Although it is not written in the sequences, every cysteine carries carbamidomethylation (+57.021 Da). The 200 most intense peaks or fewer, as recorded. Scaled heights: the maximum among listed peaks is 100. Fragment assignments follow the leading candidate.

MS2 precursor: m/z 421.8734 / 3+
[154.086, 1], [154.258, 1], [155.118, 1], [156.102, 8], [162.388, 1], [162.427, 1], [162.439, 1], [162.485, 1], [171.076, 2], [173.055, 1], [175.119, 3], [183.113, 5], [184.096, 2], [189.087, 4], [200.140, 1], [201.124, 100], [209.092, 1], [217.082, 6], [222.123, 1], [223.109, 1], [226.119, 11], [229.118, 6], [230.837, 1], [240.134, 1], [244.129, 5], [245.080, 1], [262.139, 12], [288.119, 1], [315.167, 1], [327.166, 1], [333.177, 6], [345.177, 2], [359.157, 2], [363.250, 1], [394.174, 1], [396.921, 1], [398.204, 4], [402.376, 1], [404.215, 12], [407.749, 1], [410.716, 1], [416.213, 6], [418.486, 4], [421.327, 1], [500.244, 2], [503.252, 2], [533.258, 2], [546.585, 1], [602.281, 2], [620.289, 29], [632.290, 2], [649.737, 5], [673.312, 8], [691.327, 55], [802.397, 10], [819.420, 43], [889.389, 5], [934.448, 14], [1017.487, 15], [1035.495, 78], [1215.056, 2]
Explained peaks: 262.139 [y2 +DK], 333.177 [y3 +A], 404.215 [y4 +A], 533.258 [y5 +E], 620.289 [y6 +S], 691.327 [y7 +A], 819.420 [y8 +K], 934.448 [y9 +D], 1035.495 [y10 +T], 229.118 [b2 +DL], 244.129 [y2-H2O], 315.167 [y3-H2O], 602.281 [y6-H2O], 673.312 [y7-H2O], 802.397 [y8-NH3], 1017.487 [y10-H2O], 201.124 [a2], 189.087 [TD-CO internal], 200.140 [KA internal], 217.082 [TD internal], 288.119 [ASE internal], 327.166 [TDK-H2O internal], 345.177 [TDK internal], 359.157 [ASEA internal], 416.213 [TDKA internal]
Putative peptide: DLTDKASEAADK
Match probability: 99%
Could also be: n/a
Modifications: none; Formula: C51H86N14O23; Theoretical neutral mass: 1262.5990 Da; Precursor mass error: -0.5 ppm; Intensity explained: 85%; Protein match: Receptor expression-enhancing protein (LOC113109540, A0A6P6Q649); Measured neutral mass: 1262.598 Da; Stretches of unproven order: D1-L2, D11-K12

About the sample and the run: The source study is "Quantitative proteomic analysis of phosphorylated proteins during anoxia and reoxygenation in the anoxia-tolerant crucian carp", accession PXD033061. In terms of species, the sample is from Carassius carassius. Recorded for this sample: material: brain; extract: phosphopeptides (TiO2 enrichment). Protein digestion was performed with trypsin. The instrument used was Q Exactive.